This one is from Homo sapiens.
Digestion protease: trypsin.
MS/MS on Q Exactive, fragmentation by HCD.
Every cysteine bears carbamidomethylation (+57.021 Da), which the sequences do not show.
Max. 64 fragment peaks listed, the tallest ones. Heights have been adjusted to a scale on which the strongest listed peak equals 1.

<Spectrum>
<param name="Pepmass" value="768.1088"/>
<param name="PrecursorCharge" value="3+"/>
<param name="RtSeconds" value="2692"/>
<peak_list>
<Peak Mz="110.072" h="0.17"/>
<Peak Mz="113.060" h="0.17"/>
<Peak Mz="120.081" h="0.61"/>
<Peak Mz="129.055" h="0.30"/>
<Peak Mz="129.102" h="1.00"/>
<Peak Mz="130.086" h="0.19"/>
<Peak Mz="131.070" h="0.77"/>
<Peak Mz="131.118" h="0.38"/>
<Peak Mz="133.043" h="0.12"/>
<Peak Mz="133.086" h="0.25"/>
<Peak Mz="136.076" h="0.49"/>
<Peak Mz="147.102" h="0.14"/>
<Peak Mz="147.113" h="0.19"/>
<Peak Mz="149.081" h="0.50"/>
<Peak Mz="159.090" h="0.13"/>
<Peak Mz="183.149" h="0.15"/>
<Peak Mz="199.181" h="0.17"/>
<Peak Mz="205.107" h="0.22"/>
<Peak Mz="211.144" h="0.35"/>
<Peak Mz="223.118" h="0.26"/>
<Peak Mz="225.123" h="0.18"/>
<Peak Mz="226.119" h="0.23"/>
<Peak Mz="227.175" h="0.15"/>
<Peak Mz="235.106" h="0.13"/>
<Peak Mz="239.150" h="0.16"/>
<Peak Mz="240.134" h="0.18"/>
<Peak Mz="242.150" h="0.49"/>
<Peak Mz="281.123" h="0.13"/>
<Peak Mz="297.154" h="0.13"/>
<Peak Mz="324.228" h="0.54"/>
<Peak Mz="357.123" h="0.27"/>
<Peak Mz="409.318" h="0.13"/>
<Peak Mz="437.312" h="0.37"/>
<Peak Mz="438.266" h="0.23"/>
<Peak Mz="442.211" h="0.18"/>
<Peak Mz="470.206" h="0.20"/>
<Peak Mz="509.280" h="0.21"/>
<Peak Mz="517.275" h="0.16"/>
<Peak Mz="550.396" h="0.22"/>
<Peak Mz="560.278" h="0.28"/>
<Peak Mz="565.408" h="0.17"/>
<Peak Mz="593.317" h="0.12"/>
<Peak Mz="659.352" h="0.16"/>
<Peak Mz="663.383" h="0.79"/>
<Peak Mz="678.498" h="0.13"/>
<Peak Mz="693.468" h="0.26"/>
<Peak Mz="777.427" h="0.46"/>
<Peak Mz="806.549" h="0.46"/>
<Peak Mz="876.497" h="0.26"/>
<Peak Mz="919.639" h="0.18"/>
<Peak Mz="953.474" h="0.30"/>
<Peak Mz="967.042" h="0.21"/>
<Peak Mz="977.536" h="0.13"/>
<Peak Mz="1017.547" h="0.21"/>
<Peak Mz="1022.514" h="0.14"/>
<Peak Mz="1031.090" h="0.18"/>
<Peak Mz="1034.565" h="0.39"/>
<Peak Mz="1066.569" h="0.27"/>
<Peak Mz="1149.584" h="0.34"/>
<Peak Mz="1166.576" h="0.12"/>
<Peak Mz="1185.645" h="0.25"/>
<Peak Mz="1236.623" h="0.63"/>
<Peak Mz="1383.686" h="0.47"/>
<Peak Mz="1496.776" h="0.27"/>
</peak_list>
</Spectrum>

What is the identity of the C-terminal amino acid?
K, that is, lysine.

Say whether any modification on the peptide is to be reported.
Negative.

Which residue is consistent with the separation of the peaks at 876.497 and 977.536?
Spacing 101.039 -> threonine (T), residue mass 101.048.

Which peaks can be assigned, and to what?
147.113 -> y1 +K | 438.266 -> y3 +YK | 663.383 -> y5 +PQ | 777.427 -> y6 +N | 876.497 -> y7 +V | 977.536 -> y8 +T | 1034.565 -> y9 +G | 1149.584 -> y10 +D | 1236.623 -> y11 +S | 1383.686 -> y12 +F | 1496.776 -> y13 +L | 967.042 -> y17++ | 1031.090 -> y18++ +K | 242.150 -> b2 +LQ | 693.468 -> b6 | 806.549 -> b7 +I | 919.639 -> b8 +L | 129.102 -> y1-H2O | 130.086 -> y1-NH3 | 1017.547 -> y9-NH3 | 225.123 -> b2-NH3 | 183.149 -> int(PL-CO) | 199.181 -> int(LL-CO) | 211.144 -> int(PL) | 226.119 -> int(PQ) | 227.175 -> int(LL) | 235.106 -> int(FS) | 324.228 -> int(PLL) | 437.312 -> int(PLLI) | 517.275 -> int(PQYK) | 550.396 -> int(PLLIL) | 120.081 -> imm. F | 136.076 -> imm. Y

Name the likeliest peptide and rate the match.
LQKPLLILFSDGTVNPQYKK (confidence 0.99)

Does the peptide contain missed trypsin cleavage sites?
1 missed, following K19.

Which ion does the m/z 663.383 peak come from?
The peak at m/z 663.383 is assigned to y5, which represents the last 5 residues (PQYKK), charge 1+.

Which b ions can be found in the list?
b2, b6, b7 and b8.